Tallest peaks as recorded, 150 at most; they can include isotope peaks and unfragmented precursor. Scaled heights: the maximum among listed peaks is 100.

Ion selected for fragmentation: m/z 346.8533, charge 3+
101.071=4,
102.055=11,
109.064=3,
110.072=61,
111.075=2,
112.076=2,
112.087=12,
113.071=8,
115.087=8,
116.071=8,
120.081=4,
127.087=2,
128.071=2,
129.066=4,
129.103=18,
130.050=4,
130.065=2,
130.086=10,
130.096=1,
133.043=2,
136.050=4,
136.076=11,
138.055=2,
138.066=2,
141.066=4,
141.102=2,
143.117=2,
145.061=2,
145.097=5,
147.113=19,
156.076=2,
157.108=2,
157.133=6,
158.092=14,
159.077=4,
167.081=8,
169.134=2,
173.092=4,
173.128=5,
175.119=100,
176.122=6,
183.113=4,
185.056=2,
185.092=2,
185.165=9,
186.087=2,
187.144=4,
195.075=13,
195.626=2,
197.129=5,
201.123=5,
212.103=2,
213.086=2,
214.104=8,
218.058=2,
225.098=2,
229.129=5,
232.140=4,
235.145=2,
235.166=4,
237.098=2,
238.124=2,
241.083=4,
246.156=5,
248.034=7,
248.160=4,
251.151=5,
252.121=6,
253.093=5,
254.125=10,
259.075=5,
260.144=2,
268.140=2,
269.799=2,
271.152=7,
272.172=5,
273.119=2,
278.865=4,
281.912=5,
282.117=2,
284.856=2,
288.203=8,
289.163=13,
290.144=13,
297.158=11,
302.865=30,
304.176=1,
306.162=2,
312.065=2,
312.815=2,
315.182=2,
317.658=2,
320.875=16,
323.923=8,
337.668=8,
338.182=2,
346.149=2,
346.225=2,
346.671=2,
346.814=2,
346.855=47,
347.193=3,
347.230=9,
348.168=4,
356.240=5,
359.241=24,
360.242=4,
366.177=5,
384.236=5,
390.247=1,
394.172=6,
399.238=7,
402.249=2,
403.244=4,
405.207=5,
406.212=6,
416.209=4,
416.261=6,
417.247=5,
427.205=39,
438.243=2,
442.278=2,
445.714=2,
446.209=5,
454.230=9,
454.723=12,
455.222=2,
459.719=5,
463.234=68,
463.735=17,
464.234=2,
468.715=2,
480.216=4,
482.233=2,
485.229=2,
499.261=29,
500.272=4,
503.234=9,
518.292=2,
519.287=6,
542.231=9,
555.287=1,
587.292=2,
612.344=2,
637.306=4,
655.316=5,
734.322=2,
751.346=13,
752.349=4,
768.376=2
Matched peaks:
* 110.072 = Imm-H
* 111.075 = Imm-H 13C
* 112.087 = Imm-R-NH3
* 157.108 = y1-H2O
* 158.092 = y1-NH3
* 175.119 = y1
* 176.122 = y1 13C
* 214.104 = y3^2
* 273.119 = y2-NH3
* 290.144 = y2
* 346.855 = precursor^3
* 356.240 = a3
* 366.177 = internal-IDH
* 384.236 = b3
* 406.212 = y6^2
* 427.205 = y3
* 454.230 = y7-H2O^2
* 454.723 = y7-NH3^2
* 455.222 = y7-NH3^2 13C
* 463.234 = y7^2
* 463.735 = y7^2 13C
* 464.234 = y7^2 13C2
* 499.261 = internal-NRID
* 542.231 = y4
* 612.344 = b5
* 637.306 = y5-H2O
* 655.316 = y5
Best match: INRIDHDR
Estimated probability: 0.99
Not ruled out: -
Monoisotopic mass: 1037.5366 Da
Precursor error: +1.4 ppm
Protein match: Solute carrier family 12 member 2 (SLC12A2, P55011)
Species: Homo sapiens
Precursor neutral mass: 1037.538 Da
Order not shown by the fragments: none

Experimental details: Organism: Homo sapiens. Sample conditions: material: colorectal tissue, microdissected cells (FFPE); clinical group: adenoma. Protein cleavage by trypsin. Fragmentation by HCD.